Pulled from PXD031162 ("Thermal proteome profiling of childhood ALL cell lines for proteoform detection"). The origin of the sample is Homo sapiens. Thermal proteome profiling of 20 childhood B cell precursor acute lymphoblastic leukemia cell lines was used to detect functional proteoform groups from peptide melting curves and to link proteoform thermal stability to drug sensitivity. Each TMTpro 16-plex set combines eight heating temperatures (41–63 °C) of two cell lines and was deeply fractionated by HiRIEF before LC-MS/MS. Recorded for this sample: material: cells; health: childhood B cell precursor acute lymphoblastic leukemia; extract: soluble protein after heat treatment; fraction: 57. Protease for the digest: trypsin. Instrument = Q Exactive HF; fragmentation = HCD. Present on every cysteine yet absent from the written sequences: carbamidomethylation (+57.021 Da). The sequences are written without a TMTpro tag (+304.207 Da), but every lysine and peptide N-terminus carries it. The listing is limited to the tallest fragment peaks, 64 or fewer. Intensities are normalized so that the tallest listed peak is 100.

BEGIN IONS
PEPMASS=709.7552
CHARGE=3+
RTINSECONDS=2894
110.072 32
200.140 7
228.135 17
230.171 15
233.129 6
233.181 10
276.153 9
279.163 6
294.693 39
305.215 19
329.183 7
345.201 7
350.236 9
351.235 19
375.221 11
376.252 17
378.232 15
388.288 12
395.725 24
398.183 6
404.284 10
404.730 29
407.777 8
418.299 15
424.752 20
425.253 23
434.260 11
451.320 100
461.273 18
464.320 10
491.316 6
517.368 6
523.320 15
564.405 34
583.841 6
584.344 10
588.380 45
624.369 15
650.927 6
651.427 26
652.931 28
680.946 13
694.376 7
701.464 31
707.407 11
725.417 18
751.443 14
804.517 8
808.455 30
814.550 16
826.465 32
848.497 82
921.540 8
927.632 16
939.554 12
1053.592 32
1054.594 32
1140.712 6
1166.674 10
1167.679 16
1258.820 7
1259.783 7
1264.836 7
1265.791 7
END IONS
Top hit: AFTTTLNLLPYHK (confidence 0.99)
Modified residues: only the fixed ones
Formula: C88[13C]14H161N19[15N]4O25
Calculated monoisotopic mass: 2126.2385 Da
Error: +2.5 ppm
Share of listed intensity explained: 54%
Bonds covered: 12 of 12
From protein: Nardilysin (NRDC, O43847)
Protein's organism: Homo sapiens
Precursor neutral mass: 2126.244 Da
Order taken from the database: none
Fragment ions: {"451.320": "y1", "588.380": "y2", "294.693": "y2^2", "751.443": "y3", "848.497": "y4", "424.752": "y4^2", "376.252": "b1", "523.320": "b2", "624.369": "b3", "725.417": "b4", "826.465": "b5", "939.554": "b6", "1053.592": "b7", "1166.674": "b8", "707.407": "b4-H2O", "808.455": "b5-H2O", "921.540": "b6-H2O", "200.140": "LN-CO internal", "228.135": "LN internal", "329.183": "TLN internal", "398.183": "PYH internal", "110.072": "Imm-H", "305.215": "intact tag", "1054.594": "b7 13C"}